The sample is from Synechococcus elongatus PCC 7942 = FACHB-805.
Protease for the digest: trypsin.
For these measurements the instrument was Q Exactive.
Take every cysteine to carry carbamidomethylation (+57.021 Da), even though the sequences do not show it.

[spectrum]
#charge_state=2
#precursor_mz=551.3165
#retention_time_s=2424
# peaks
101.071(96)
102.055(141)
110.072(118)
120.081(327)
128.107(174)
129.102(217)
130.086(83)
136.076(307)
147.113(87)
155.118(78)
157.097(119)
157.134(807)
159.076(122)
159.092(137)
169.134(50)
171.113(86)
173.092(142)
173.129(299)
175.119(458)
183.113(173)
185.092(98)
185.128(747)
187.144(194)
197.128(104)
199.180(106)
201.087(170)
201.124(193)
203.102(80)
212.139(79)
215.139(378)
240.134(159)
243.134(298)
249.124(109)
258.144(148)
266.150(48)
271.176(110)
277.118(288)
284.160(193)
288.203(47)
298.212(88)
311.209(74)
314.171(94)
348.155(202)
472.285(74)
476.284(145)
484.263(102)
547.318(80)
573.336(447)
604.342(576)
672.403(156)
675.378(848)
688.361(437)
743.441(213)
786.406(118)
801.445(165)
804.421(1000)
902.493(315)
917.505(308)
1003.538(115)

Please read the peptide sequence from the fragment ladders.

Precursor neutral mass is 1100.618 Da (m/z 551.3165, charge state 2+).

From a start of water plus a proton (19.018), the y ions read from the C-terminal end:
y1 175.119: +156.101 = R
y2 288.203: +113.084 = L/I
y4 476.284: +188.081 = tentatively G + M, or S + T, order unknown
y5 547.318: +71.034 = A
y6 604.342: +57.024 = G
y7 675.378: +71.036 = A
y8 804.421: +129.043 = E
y9 917.505: +113.084 = L/I
From the final y ion to the full peptide (MH+): 184.12 = tentatively A + L/I, order unknown

b ladder as read from the N-terminus, with a proton (1.007) as the base:
b2 185.128: +184.121 = tentatively A + L/I, order unknown
b3 298.212: +113.084 = L/I

Partial sequence: <184.121>LEAGA<188.081>LR. L = Leu or Ile.

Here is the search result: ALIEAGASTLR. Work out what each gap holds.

- AL: calculated 184.121, observed 184.121
- ST: calculated 188.080, observed 188.081
Total: 1100.619 Da calculated, 1100.618 Da from the precursor.

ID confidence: confident
Ions assigned:
immonium E: 102.055
a2: 157.134
int. AS: 159.076
int. EA-CO: 173.092
y1: 175.119
b2: 185.128
int. TL-CO: 187.144
int. TL-H2O: 197.128
int. EA: 201.087
int. TL: 215.139
int. IE: 243.134
y2-NH3: 271.176
y2: 288.203
b3: 298.212
int. IEA: 314.171
y4: 476.284
y5: 547.318
y6: 604.342
y7: 675.378
y8-H2O: 786.406
y8: 804.421
y9: 917.505